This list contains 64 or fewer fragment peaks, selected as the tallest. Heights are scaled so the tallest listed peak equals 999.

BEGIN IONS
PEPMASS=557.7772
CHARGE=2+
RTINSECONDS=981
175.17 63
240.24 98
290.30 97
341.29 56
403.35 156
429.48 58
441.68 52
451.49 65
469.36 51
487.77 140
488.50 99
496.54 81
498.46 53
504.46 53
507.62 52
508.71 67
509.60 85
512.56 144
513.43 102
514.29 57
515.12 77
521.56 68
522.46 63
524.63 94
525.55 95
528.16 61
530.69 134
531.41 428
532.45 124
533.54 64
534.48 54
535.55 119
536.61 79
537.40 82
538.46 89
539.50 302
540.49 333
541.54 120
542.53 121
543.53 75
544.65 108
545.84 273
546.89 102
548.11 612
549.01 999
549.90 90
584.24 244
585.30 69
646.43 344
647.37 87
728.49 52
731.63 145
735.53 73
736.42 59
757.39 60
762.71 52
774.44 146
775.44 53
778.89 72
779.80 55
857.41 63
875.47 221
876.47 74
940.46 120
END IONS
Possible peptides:
1) (-17.03)-QKTQDQIDR - almost certain
Calculated mass: 1113.5415 Da | Matched intensity: 42% | Cleavages seen: 7 of 8 | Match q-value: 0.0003
Annotation: y1+ 175.17; b2+ 240.24; y2+ 290.30; b3+ 341.29; y3+ 403.35; b4+ 469.36; y4+ 531.41; y4+ isotope 532.45; parent-H2O++ 549.01; b5+ 584.24; b5+ isotope 585.30; y5+ 646.43; y5+ isotope 647.37; y6-NH3+ 757.39; y6+ 774.44; y6+ isotope 775.44; y7-H2O+ 857.41; y7+ 875.47; y7+ isotope 876.47; b8+ 940.46

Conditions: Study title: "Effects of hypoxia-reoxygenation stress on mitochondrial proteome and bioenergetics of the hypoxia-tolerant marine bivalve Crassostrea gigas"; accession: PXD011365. Sample species: Magallana gigas. Sample details: material: gill mitochondria; extract: phosphoprotein-enriched mitochondrial proteins. The protease used was trypsin. The method of fragmentation was CID. Fragment masses are of low resolution, good to about 0.5 m/z.